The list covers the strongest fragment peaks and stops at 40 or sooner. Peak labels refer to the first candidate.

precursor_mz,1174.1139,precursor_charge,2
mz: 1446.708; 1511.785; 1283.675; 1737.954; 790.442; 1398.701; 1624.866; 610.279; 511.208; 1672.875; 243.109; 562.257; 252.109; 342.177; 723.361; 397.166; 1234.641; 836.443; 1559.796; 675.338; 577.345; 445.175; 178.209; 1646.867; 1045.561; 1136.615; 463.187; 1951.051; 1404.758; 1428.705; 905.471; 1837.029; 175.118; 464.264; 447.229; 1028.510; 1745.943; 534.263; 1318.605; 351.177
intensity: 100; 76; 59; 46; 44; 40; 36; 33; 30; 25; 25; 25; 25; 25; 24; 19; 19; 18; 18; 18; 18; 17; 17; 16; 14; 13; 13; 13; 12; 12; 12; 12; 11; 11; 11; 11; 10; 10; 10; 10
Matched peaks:
1511.785 → y_13
1283.675 → y_11
1737.954 → y_15
1398.701 → y_12
1624.866 → y_14
610.279 → b_5
511.208 → b_4
252.109 → internal HN
723.361 → b_6
397.166 → b_3
836.443 → b_7
1136.615 → y_10
1951.051 → y_17
1837.029 → y_16
175.118 → y_1
464.264 → internal HNVL
351.177 → internal HNV
Interpretation: MQHNVLILDFGSQYTQLIAR
How sure: 90%
Share of listed intensity explained: 50%; Cleavages seen: 9 of 19; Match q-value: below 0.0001; Source protein: GMP synthase [glutamine-hydrolyzing] (guaA, A5FHB4)

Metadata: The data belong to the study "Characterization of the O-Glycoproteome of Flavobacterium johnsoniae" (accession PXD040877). Organism(s): Flavobacterium johnsoniae UW101. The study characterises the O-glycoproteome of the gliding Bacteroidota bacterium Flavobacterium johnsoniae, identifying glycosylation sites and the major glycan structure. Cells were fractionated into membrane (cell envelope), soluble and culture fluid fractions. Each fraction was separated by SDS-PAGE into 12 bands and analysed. Sample conditions: strain: UW101; extract: SDS-PAGE gel bands, trypsin digest. The peptides result from digestion with trypsin. Recorded on Orbitrap Fusion Lumos.